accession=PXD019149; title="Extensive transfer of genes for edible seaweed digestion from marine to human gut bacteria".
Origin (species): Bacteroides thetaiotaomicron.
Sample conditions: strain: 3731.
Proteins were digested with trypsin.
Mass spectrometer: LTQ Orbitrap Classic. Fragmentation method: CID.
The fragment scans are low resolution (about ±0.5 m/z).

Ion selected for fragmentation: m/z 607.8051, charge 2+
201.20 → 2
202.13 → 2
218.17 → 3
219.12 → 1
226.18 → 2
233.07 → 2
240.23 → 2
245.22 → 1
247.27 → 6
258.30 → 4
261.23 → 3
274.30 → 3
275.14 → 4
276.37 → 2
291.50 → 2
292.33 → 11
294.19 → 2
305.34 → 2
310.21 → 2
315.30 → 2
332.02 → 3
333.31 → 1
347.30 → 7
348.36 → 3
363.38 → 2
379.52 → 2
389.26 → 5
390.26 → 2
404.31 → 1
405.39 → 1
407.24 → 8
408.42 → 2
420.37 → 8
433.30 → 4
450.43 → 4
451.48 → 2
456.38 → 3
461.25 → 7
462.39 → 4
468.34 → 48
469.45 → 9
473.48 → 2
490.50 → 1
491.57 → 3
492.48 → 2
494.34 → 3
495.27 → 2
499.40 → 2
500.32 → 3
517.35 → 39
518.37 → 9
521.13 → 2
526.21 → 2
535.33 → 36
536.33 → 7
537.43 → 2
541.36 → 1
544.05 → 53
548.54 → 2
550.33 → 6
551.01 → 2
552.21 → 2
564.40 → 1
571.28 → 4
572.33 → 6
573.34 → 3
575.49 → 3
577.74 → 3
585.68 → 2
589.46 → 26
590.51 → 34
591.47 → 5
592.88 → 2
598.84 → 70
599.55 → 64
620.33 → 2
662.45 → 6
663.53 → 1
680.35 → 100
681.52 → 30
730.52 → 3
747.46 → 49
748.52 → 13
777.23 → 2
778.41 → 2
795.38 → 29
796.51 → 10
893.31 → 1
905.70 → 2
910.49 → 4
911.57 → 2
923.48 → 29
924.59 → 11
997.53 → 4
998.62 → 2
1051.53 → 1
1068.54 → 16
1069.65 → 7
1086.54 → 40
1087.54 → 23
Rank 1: KYKDPDYSAK
Probability correct: 99%
Monoisotopic mass: 1213.5979 Da
Explained intensity: 68%
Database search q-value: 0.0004
Interpreted peaks: y2 218.17; b2-18 274.30; b2-17 275.14; b2 or y5(2+) 292.33; y3 305.34; b3 420.37; y4 468.34; y4 13C 469.45; b4-18 517.35; b4 535.33; b4 13C 536.33; y9(2+) 544.05; prec-18(2+) 598.84; y6 680.35; y6 13C 681.52; b6 747.46; b6 13C 748.52; y7 795.38; y7 13C 796.51; b7 910.49; b7 13C 911.57; y8 923.48; y8 13C 924.59; b8 997.53; b8 13C 998.62; b9 1068.54; b9 13C 1069.65; y9 1086.54; y9 13C 1087.54